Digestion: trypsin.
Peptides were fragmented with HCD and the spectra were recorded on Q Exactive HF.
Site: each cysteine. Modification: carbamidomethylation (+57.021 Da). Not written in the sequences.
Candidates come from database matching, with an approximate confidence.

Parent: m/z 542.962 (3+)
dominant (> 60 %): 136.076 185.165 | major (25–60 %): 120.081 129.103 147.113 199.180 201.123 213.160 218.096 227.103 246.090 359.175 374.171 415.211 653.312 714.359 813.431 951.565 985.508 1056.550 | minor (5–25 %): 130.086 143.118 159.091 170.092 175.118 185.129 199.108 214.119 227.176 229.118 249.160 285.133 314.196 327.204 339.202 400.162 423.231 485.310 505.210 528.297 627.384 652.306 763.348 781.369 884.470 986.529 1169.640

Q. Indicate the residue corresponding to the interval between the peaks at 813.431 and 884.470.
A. Subtraction gives 71.039, which matches the residue mass of alanine (A) (71.037).

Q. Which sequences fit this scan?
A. {"IVNMLATAVGEIHMK": "secure"}

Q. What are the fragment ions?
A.
185.165: a2
714.359: y6
129.103: y1-H2O
213.160: b2
1056.550: y10
359.175: internal-NML
415.211: y3
813.431: y7
985.508: y9
147.113: y1
884.470: y8
1169.640: y11
130.086: y1-NH3
327.204: b3
528.297: y4